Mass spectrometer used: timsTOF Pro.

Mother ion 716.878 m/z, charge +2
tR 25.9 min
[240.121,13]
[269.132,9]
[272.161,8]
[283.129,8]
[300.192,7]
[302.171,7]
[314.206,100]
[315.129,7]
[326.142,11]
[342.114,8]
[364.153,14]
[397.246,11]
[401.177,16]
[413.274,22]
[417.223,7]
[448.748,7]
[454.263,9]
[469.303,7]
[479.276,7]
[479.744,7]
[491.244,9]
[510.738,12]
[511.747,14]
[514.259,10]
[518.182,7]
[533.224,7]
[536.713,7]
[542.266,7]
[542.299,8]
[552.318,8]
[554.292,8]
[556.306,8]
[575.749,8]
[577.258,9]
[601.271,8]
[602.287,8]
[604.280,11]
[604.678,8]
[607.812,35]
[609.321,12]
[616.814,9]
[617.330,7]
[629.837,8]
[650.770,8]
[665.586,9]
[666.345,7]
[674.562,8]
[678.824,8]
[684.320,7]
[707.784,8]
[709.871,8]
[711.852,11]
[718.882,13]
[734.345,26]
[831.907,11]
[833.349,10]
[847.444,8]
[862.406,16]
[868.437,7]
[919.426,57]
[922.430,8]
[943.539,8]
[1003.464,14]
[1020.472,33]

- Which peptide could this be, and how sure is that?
  1) TVLVTGGAGYIGSHT | 0.99

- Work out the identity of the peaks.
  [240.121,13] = n/a
[269.132,9] = n/a
[272.161,8] = n/a
[283.129,8] = n/a
[300.192,7] = n/a
[302.171,7] = n/a
[314.206,100] = b3
[315.129,7] = n/a
[326.142,11] = y3-H2O
[342.114,8] = n/a
[364.153,14] = n/a
[397.246,11] = n/a
[401.177,16] = y4
[413.274,22] = b4
[417.223,7] = n/a
[448.748,7] = n/a
[454.263,9] = n/a
[469.303,7] = n/a
[479.276,7] = n/a
[479.744,7] = n/a
[491.244,9] = n/a
[510.738,12] = y11++
[511.747,14] = n/a
[514.259,10] = y5
[518.182,7] = n/a
[533.224,7] = n/a
[536.713,7] = n/a
[542.266,7] = n/a
[542.299,8] = n/a
[552.318,8] = n/a
[554.292,8] = n/a
[556.306,8] = n/a
[575.749,8] = n/a
[577.258,9] = n/a
[601.271,8] = n/a
[602.287,8] = n/a
[604.280,11] = n/a
[604.678,8] = n/a
[607.812,35] = y13-H2O++
[609.321,12] = n/a
[616.814,9] = y13++
[617.330,7] = n/a
[629.837,8] = n/a
[650.770,8] = n/a
[665.586,9] = n/a
[666.345,7] = y14++
[674.562,8] = n/a
[678.824,8] = n/a
[684.320,7] = n/a
[707.784,8] = n/a
[709.871,8] = n/a
[711.852,11] = n/a
[718.882,13] = n/a
[734.345,26] = y7
[831.907,11] = n/a
[833.349,10] = n/a
[847.444,8] = n/a
[862.406,16] = y9
[868.437,7] = n/a
[919.426,57] = y10
[922.430,8] = n/a
[943.539,8] = n/a
[1003.464,14] = n/a
[1020.472,33] = y11

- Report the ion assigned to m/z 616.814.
  The annotation at m/z 616.814 is y13++, which stands for the last 13 residues (LVTGGAGYIGSHT), charge 2+.